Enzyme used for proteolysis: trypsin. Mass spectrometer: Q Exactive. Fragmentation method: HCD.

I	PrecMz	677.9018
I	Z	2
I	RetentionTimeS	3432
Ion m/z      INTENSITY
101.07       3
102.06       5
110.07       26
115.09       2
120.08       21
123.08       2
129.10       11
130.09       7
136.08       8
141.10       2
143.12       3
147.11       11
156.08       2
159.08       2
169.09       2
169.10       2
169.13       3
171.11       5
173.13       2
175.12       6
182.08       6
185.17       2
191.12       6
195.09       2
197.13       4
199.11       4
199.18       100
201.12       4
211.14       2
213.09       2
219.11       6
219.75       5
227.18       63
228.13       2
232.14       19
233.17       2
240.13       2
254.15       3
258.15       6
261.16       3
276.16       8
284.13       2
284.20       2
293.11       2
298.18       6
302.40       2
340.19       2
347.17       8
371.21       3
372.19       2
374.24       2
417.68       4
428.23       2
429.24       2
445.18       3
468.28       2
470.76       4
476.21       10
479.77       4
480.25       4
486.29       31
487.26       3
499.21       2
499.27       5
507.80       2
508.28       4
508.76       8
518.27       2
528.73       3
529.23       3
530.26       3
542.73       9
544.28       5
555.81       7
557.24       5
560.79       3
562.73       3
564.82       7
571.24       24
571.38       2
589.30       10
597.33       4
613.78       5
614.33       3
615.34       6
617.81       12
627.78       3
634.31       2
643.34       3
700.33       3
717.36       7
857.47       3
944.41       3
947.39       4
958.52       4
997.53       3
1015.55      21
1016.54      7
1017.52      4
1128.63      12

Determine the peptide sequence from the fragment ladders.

Since the precursor at m/z 677.9018 has charge 2+, its neutral mass is 1353.789 Da.

y series | from C-terminus | start H2O + H+ (19.018):
y1 147.11: +128.09 = K
y2 276.16: +129.05 = E
y4 486.29: +210.13 = maybe L/I + P; order not shown
y5 615.34: +129.05 = E
y(n) 857.47: +242.13 = maybe E + L/I, or K + N; order not shown
y(n) 958.52: +101.05 = T
y(n) 1015.55: +57.03 = G
y(n) 1128.63: +113.08 = L/I
The whole peptide (MH+) lies 226.17 above the last y ion, matching tentatively L/I + L/I

Combined: [gap 226.17]LGT[gap 242.13]E[gap 210.13]EK. These steps give only the mass of each gap. Any L could be I.

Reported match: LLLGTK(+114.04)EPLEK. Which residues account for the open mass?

- LL: calculated 226.168, observed 226.17
- K(+114.04): calculated 242.138, observed 242.13
- PL: calculated 210.137, observed 210.13
Its calculated mass is 1353.787 Da, and the precursor gives 1353.789.

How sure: high
Fragment matches: 199.18 is a2 | 227.18 is b2 | 486.29 is y4 | 1015.55 is y8 | 1128.63 is y9 | 129.10 is y1-H2O | 147.11 is y1 | 276.16 is y2 | 564.82 is y9++ | 130.09 is y1-NH3 | 555.81 is y9-H2O++ | 258.15 is y2-H2O | 615.34 is y5 | 499.27 is y8-H2O++ | 102.06 is immonium E | 171.11 is int. LG | 479.77 is y7++ | 597.33 is y5-H2O | 508.28 is y8++ | 470.76 is y7-H2O++ | 958.52 is y7 | 857.47 is y6 | 997.53 is y8-H2O | 143.12 is int. LG-CO | 530.26 is int. GTK(+114.04)E | 340.19 is int. EPL | 284.20 is int. LLG | 429.24 is y6++ | 211.14 is int. PL | 468.28 is y4-H2O | 372.19 is int. K(+114.04)E | 159.08 is int. GT